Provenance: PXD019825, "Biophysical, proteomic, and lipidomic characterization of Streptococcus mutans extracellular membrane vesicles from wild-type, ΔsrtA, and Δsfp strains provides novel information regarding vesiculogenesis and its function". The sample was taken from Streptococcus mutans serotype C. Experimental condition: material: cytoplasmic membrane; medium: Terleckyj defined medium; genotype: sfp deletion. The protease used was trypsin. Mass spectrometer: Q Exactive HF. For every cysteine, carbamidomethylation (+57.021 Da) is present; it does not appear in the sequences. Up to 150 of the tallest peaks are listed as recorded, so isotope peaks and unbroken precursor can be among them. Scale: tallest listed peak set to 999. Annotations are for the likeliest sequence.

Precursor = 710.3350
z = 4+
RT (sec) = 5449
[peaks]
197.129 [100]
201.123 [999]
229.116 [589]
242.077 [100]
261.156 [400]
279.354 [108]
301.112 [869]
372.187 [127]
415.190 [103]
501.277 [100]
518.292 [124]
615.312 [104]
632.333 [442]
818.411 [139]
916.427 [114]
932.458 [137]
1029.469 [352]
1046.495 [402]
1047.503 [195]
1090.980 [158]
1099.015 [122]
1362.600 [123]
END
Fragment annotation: 261.156: y2, 518.292: y4, 632.333: y5, 818.411: y6, 932.458: y7, 1046.495: y8, 1099.015: y17^2+, 301.112: b3, 372.187: y3-18, 615.312: y5-17, 1029.469: y8-17, 916.427: y14-17^2+, 201.123: int ID-28, 229.116: int ID, 1047.503: y8 iso1
ID: NGEIDINSFQHYNFLNNWNKENK
Probability: 90%
Other possibilities: none found
Modified residues: none; Calculated mass: 2837.3158 Da; Precursor mass error: -1.7 ppm; Intensity explained: 87%; Bonds covered: 8 of 22; Order not shown by the fragments: N1-E3, I4-I6, N7-L15, K20-E21, N22-K23